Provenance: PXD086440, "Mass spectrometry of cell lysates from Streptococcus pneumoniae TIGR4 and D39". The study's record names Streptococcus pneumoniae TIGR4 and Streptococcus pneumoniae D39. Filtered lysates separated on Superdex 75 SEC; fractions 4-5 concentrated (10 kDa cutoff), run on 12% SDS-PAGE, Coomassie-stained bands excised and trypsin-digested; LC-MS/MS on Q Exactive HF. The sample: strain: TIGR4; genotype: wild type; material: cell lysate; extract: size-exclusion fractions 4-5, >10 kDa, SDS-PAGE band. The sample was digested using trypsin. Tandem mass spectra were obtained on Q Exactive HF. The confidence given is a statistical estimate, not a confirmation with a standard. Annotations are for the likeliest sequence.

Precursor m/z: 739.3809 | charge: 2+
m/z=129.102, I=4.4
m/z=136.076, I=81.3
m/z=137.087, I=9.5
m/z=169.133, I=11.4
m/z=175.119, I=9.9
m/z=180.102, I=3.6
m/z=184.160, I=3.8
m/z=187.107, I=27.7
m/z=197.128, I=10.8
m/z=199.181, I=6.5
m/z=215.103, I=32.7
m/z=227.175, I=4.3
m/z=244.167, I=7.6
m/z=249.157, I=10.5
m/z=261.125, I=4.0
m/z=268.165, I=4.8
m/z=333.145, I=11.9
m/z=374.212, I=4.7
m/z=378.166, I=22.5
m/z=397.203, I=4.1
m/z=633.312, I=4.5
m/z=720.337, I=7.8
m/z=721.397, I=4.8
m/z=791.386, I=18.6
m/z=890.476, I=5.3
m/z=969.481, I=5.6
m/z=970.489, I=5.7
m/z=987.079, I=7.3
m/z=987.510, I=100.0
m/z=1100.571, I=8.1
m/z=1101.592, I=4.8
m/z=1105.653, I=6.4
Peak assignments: 175.119 y1 +R | 633.312 y5 | 791.386 y7 +AS | 987.510 y9 +PV | 215.103 b2 +DV | 378.166 b3 +Y | 970.489 y9-NH3 | 187.107 a2 | 169.133 int. PV-CO | 197.128 int. PV | 268.165 int. PVA | 136.076 imm(Y)
Candidate: DVYLPVASISEER
Est. probability: 0.99
PTMs: none
Formula: C65H104N16O23
Monoisotopic mass: 1476.7460 Da
Backbone bonds with an ion: 6 of 12
Protein's organism: Streptococcus pneumoniae
Measured neutral mass: 1476.747 Da